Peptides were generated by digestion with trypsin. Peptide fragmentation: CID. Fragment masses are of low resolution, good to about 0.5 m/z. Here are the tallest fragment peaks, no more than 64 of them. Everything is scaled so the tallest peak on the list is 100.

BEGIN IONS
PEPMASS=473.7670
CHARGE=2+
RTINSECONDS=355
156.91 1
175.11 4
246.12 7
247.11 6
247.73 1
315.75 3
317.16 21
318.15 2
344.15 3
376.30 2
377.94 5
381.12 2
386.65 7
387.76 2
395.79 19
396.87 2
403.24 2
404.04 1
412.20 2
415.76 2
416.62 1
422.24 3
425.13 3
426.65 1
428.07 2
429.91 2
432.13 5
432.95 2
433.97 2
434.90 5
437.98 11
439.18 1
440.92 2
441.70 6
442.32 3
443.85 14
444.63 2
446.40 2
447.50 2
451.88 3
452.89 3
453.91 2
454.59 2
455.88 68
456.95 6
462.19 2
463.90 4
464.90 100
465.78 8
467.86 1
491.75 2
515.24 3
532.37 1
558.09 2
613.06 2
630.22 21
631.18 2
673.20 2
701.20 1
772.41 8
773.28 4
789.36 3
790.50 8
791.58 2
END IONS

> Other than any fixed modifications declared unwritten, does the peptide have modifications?
Yes. Reportable: a TMT 6/10/11-plex tag on the N-terminus.

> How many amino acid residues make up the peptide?
It has 7 residues.

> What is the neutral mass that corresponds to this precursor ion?
A neutral mass of 945.519 Da follows from (m/z − 1.00728) × 2.

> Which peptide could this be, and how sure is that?
(tmt)-SNQAAAR
Confidence: strong

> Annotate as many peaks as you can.
175.11  y1
246.12  y2
317.16  y3 or b1
403.24  a2
464.90  parent-18^2
630.22  y6 or b4
772.41  b6
773.28  b6 iso1

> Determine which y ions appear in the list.
y1 and y2.